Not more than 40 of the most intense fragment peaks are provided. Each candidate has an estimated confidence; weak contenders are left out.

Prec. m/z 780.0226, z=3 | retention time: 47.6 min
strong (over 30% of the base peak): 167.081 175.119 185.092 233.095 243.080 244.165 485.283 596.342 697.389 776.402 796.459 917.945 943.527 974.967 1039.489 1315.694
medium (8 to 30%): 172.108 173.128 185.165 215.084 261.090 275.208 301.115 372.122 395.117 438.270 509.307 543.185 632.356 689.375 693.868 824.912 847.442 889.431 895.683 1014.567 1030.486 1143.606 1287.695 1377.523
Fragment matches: 275.208 -> y2, 438.270 -> y3, 509.307 -> y4, 596.342 -> y5, 697.389 -> y6, 796.459 -> y7, 943.527 -> y8, 1014.567 -> y9, 1143.606 -> y10, 693.868 -> y12++, 824.912 -> y14++, 889.431 -> y15++, 917.945 -> y16++, 974.967 -> y17++, 1039.489 -> y18++, 261.090 -> b2, 1030.486 -> y18-H2O++, 243.080 -> b2-H2O, 372.122 -> b3-H2O, 543.185 -> b5-H2O, 1377.523 -> b12-H2O, 233.095 -> a2, 301.115 -> int(ENG)
Best hit: EMENGEFDDKEAFVTSAYKK - 0.99
Mods: none; Elemental formula: C102H152N24O37S; Calculated monoisotopic mass: 2337.0471 Da; Share of listed intensity explained: 54%; Bonds covered: 15 of 19; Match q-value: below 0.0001; Protein: Nuclear speckle splicing regulatory protein 1 (Nsrp1, Q5NCR9); Position in protein: 130-149; Taxon: Mus musculus; Precursor neutral mass: 2337.046 Da

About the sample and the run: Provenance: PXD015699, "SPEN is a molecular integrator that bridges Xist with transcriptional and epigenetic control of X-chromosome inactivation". The sample originates from Mus musculus. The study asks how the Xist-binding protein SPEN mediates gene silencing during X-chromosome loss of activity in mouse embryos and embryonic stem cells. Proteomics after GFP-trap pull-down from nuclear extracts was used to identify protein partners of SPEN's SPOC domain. Sample details: material: nuclear extract; extract: GFP-trap immunoprecipitate. Digestion was done with trypsin. The fragmentation method was HCD, and the measurements were made on Q Exactive HF-X.